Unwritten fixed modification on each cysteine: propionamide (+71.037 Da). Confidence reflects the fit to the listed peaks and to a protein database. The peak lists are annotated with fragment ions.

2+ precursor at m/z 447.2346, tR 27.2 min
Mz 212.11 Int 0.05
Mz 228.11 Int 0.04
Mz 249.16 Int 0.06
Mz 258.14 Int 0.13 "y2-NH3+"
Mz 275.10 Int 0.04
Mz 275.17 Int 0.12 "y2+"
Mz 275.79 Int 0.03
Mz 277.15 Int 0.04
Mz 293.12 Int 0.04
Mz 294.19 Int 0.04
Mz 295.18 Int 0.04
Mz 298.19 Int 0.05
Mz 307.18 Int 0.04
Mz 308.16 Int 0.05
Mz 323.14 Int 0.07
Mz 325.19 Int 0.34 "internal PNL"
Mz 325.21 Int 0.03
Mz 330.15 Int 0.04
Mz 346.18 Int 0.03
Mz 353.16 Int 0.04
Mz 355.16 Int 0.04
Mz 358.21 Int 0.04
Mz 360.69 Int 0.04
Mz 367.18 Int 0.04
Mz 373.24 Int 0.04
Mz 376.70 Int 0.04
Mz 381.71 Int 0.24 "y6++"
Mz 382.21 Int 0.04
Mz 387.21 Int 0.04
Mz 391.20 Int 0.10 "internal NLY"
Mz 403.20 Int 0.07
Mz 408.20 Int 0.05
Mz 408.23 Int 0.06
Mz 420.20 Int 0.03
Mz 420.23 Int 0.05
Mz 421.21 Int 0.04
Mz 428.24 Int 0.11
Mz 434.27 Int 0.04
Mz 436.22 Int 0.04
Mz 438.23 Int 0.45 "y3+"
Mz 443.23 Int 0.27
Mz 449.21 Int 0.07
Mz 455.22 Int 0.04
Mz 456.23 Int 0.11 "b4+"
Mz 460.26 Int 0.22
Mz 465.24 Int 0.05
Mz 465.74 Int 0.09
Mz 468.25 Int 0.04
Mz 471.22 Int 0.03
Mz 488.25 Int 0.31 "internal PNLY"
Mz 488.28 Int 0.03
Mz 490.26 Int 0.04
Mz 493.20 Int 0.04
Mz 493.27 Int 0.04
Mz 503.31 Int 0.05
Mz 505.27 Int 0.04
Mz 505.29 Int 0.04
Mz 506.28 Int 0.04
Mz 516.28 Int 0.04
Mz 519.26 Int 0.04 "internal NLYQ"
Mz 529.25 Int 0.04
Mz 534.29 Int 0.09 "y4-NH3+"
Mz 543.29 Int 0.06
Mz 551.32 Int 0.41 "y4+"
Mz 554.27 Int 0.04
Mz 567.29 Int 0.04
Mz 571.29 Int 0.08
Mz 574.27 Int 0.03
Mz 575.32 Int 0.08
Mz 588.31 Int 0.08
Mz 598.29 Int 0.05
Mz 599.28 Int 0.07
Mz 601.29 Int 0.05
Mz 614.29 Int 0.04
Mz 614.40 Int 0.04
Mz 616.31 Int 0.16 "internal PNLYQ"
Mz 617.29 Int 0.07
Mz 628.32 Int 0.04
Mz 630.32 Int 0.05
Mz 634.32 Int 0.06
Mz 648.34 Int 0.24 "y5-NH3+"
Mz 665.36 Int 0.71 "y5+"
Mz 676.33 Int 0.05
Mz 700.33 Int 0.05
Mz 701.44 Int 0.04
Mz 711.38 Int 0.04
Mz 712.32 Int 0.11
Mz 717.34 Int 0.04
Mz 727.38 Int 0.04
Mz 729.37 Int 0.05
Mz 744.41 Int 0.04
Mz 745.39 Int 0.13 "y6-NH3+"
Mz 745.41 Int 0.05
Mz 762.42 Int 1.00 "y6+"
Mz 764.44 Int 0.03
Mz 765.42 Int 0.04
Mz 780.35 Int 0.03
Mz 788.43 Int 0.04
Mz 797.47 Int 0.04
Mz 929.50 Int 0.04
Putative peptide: MPNLYQK
Assignment confidence: 0.99
Runners-up: none close
Monoisotopic mass: 892.4477 Da
Precursor error: +7.8 ppm
Bonds covered: 5 of 6
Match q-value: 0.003
Source protein: Stress-induced-phosphoprotein 1 (STIP1, P31948)
Organism: Homo sapiens
Precursor neutral mass: 892.455 Da
Order not shown by the fragments: Q6-K7

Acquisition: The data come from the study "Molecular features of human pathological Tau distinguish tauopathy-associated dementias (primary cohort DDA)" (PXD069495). The sample was prepared from Homo sapiens. Sample conditions: material: cerebral cortex; clinical group: Alzheimer disease; extract: sarkosyl-insoluble fraction. The proteins had been digested by trypsin. Spectra from timsTOF Pro.